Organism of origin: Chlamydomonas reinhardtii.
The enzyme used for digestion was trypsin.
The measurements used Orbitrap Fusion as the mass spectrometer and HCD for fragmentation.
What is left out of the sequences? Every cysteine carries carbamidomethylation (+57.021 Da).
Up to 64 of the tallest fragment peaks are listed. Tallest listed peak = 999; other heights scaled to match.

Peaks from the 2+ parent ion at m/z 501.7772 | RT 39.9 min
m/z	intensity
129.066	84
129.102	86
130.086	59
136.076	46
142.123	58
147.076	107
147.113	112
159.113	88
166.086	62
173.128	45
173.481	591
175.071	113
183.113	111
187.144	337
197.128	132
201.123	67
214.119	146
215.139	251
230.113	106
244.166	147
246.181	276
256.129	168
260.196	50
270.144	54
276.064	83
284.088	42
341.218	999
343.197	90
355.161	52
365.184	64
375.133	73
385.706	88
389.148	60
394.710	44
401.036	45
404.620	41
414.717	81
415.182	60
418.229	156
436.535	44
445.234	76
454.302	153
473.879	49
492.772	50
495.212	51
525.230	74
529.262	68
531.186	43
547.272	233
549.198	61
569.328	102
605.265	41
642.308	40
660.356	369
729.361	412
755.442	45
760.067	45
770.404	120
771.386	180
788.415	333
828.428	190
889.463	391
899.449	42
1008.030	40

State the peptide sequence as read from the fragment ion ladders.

Precursor record: m/z 501.7772 | charge 2+ | neutral mass 1001.540 Da.

y fragments, read from the C-terminus, starting with one water and one proton (19.018):
y1 147.113: +128.095 = K
y2 246.181: +99.068 = V
y4 418.229: +172.048 = maybe D + G; order not shown
y5 547.272: +129.043 = E
y6 660.356: +113.084 = L/I
y7 788.415: +128.059 = Q
y8 889.463: +101.048 = T
Subtracting the last y ion from MH+: 113.08 = L/I

b series from the N-terminal end, starting value H+ (1.007):
b2 215.139: +214.132 = maybe L/I + T; order not shown
b3 343.197: +128.058 = Q

Combined: LTQLE[gap 172.048]VK. These steps give only the mass of each gap. Each L may be isoleucine.

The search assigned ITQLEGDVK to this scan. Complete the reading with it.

- GD: calculated 172.048, observed 172.048
The peptide's calculated mass is 1001.539 Da.

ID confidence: high, 99%
Labelled peaks:
ion	m/z
y1-H2O+	129.102
y1-NH3+	130.086
y1+	147.113
a2+	187.144
b2-H2O+	197.128
b2+	215.139
y2+	246.181
b3+	343.197
y7-H2O++	385.706
y7++	394.710
internal LEGD	415.182
y4+	418.229
y8++	445.234
parent-H2O++	492.772
y5-H2O+	529.262
y5+	547.272
y6+	660.356
y7-H2O+	770.404
y7-NH3+	771.386
y7+	788.415
y8+	889.463
Probable co-eluting peptide: SSVCDIPPK, 2+, precursor 501.75. Ions: b2+ 175.071, y2+ 244.166, y3+ 341.218, y4+ 454.302, b5+ 549.198, y5+ 569.328, y6+ 729.361, y7+ 828.428